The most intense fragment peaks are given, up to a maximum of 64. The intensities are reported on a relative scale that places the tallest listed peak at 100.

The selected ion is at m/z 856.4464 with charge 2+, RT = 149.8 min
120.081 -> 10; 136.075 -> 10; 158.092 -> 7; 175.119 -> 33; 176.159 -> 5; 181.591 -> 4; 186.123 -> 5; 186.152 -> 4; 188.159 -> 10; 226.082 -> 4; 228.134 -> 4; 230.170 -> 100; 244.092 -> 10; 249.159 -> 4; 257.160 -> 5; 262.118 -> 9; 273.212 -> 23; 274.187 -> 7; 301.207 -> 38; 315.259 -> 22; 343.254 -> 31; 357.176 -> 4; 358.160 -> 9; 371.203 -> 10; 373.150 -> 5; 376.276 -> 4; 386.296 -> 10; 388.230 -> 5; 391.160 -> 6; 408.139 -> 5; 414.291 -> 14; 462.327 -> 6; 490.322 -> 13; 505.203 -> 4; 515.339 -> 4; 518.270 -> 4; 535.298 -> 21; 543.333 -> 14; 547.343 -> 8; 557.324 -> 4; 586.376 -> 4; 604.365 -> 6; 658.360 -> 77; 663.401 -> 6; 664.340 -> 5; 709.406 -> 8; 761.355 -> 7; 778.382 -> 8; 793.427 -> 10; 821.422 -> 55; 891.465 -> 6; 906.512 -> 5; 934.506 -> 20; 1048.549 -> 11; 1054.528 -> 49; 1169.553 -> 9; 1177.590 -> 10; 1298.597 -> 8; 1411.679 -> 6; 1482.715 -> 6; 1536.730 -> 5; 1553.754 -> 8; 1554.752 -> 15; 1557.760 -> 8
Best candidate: (tmt)-AIEDYINEFNVR
Certainty: high
Alternative assignments: n/a
Error: +0.2 ppm
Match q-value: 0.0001
Stretches of unproven order: none
Explained peaks: {"imm. F": 120.081, "imm. Y": 136.075, "y1-NH3": 158.092, "y1": 175.119, "internal-NE-H2O": 226.082, "internal-IN": 228.134, "tag ion": 230.170, "internal-NE": 244.092, "y2-NH3": 257.160, "internal-FN": 262.118, "a1": 273.212, "y2": 274.187, "b1": 301.207, "internal-INE": 357.176, "internal-IED": 358.160, "y3-NH3": 371.203, "internal-NEF-H2O": 373.150, "a2": 386.296, "y3": 388.230, "internal-NEF": 391.160, "internal-EDY": 408.139, "b2": 414.291, "internal-NEFN": 505.203, "a3": 515.339, "y4-NH3": 518.270, "y4": 535.298, "b3": 543.333, "b4": 658.360, "y5": 664.340, "y6-NH3": 761.355, "y6": 778.382, "a5": 793.427, "b5": 821.422, "y7": 891.465, "a6": 906.512, "b6": 934.506, "b7": 1048.549, "y8": 1054.528, "y9": 1169.553, "b8": 1177.590, "y10": 1298.597, "y11": 1411.679}

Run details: The origin of the sample is Sus scrofa domesticus. Recorded for this sample: material: lung tissue; tmt mix: control and hydrogen sulfide inhalation lung samples; fraction: fraction 4. Protease for the digest: trypsin. MS2 spectra: HCD, acquired on Orbitrap Fusion Lumos.